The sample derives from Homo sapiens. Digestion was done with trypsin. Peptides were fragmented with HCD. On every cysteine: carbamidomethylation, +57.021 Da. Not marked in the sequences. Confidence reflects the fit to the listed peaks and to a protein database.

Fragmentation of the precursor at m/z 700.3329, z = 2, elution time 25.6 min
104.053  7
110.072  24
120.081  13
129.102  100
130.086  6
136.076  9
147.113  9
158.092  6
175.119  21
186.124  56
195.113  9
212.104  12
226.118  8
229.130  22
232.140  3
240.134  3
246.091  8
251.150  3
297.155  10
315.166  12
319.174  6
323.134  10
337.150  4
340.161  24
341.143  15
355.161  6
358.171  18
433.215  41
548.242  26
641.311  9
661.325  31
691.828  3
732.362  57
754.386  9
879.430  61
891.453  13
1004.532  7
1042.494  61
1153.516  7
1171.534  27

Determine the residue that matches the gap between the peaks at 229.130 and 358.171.
A residue mass of 129.043, that of glutamate (E), matches the observed gap of 129.041.

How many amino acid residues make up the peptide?
12 residues long.

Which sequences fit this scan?
[+43.0058]-GKEYFAIDNSGR (near certain)

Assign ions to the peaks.
ion	m/z
immonium F	120.08
immonium Y	136.08
y1-NH3	158.09
y1	175.12
b2-NH3	212.10
b2	229.13
y2	232.14
y3	319.17
b3-H2O	340.16
b3-NH3	341.14
b3	358.17
y4	433.22
y5	548.24
y11-H2O++	641.31
y6	661.33
y7	732.36
y8	879.43
y9	1042.49
y10-H2O	1153.52
y10	1171.53